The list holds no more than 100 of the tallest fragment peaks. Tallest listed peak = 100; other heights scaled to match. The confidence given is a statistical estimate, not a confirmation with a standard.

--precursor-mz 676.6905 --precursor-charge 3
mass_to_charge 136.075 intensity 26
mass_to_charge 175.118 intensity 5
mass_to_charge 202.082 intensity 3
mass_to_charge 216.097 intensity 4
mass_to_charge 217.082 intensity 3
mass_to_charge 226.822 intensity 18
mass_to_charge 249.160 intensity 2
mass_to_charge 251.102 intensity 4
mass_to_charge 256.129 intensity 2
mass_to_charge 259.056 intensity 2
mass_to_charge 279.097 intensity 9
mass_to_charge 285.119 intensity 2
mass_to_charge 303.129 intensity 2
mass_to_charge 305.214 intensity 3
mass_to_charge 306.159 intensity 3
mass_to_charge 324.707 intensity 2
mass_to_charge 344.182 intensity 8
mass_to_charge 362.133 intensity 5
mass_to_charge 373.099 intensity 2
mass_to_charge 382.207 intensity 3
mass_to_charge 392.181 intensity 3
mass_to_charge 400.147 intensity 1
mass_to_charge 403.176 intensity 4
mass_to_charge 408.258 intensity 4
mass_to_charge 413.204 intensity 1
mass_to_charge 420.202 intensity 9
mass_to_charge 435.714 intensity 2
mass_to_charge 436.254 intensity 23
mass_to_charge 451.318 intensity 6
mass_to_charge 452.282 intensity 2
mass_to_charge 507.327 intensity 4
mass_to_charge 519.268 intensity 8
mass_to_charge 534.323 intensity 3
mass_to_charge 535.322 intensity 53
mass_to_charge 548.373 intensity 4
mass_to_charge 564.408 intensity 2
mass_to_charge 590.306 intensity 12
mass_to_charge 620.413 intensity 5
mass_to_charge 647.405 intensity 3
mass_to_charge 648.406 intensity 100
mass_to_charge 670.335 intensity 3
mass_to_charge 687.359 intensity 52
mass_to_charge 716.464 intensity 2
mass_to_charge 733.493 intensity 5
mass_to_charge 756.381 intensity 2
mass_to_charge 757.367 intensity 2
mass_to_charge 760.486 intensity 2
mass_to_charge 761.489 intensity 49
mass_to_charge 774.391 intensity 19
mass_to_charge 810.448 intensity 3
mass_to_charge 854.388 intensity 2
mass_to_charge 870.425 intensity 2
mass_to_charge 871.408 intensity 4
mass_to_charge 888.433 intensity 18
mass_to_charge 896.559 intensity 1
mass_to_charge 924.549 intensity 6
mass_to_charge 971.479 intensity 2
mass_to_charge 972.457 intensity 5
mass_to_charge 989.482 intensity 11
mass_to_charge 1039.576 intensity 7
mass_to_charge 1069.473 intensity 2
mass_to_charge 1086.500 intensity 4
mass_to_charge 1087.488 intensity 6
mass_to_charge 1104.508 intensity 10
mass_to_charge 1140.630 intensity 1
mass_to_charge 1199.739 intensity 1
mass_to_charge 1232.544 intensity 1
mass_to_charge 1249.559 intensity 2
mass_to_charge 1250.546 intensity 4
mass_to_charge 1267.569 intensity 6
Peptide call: [TMTpro]-MVLIYDTNSPAVNMR
Reliability: very high
Modifications: a TMTpro tag on the N-terminus
Calculated mass: 2027.0505 Da
Mass error: -0.4 ppm
Bonds covered: 14 of 14
Source protein: Uncharacterized protein (Bd0225, Q6MR73)
Position in protein: 98-112
Protein's organism: Bdellovibrio bacteriovorus
Annotated peaks:
b3 648.41
b2 535.32
y6 687.36
b4 761.49
Imm-Y 136.08
b1 436.25
y7 774.39
y8 888.43
y5 590.31
y9 989.48
y10 1104.51
y3 420.20
internal YD 279.10
y4 519.27
y6^2 344.18
b6 1039.58
y10-NH3 1087.49
y11 1267.57
b5 924.55
y9-NH3 972.46
y1 175.12
a3 620.41
a4 733.49
y8-NH3 871.41
y11-NH3 1250.55
a1 408.26
internal TN 216.10
a2 507.33
y3-NH3 403.18
internal YD-CO 251.10
y10-H2O 1086.50
y2 306.16
y6-NH3 670.34
internal DT 217.08
intact tag 305.21
internal IYD 392.18
internal NS 202.08
internal PAVN 382.21
internal TNS 303.13
y11-H2O 1249.56
y8-H2O 870.43
internal SPA 256.13
y7-NH3 757.37
internal TNS-H2O 285.12
y7-H2O 756.38
y9-H2O 971.48
y8-H2O^2 435.71
b7 1140.63
a5 896.56

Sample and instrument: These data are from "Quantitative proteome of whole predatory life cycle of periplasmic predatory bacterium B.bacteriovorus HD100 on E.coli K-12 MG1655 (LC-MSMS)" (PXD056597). The sample was sourced from Bdellovibrio bacteriovorus HD100. Digestion was done with trypsin. Spectrometer: Orbitrap Fusion Lumos.